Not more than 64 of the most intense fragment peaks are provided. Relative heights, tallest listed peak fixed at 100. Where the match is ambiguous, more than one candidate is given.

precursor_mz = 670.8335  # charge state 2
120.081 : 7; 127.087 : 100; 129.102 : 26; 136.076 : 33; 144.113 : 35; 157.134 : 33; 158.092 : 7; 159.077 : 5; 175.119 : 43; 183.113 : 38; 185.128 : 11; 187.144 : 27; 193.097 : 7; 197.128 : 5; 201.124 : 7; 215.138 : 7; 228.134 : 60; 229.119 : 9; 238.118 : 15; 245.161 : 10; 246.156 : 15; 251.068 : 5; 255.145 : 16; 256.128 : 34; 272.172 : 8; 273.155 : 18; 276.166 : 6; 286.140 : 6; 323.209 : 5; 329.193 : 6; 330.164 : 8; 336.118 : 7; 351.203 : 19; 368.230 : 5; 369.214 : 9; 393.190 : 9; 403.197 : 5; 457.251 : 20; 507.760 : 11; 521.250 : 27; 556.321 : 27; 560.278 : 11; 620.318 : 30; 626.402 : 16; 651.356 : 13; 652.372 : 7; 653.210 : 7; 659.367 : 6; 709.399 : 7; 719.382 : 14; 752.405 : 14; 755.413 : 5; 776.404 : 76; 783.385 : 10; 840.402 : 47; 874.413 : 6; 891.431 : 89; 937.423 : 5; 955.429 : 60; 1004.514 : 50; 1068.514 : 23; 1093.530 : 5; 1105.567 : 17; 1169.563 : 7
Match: K[+43.0058]TIDGYVQM[+15.9949]AR (0.80); else [+43.0058]-KTIDGYVQM[+15.9949]AR (0.05)
Too few site-determining ions to place the modification firmly.
Protein's organism: Salpingoeca rosetta
Annotated peaks for the leading candidate: 136.08 Y immonium | 144.11 a1 | 158.09 y1-NH3 | 175.12 y1 | 245.16 a2 | 246.16 y2 | 255.15 b2-H2O | 256.13 b2-NH3 | 273.16 b2 | 286.14 int. IDG | 329.19 y3-CH4SO | 330.16 int. TID | 336.12 int. DGY | 368.23 b3-H2O | 369.21 b3-NH3 | 393.19 y3 | 457.25 y4-CH4SO | 521.25 y4 | 556.32 y5-CH4SO | 620.32 y5 | 719.38 y6-CH4SO | 776.40 y7-CH4SO | 783.39 y6 | 840.40 y7 | 891.43 y8-CH4SO | 937.42 y8-H2O | 955.43 y8 | 1004.51 y9-CH4SO | 1068.51 y9 | 1105.57 y10-CH4SO | 1169.56 y10

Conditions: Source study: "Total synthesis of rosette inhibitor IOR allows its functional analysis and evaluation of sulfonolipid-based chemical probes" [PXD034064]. Digested with trypsin.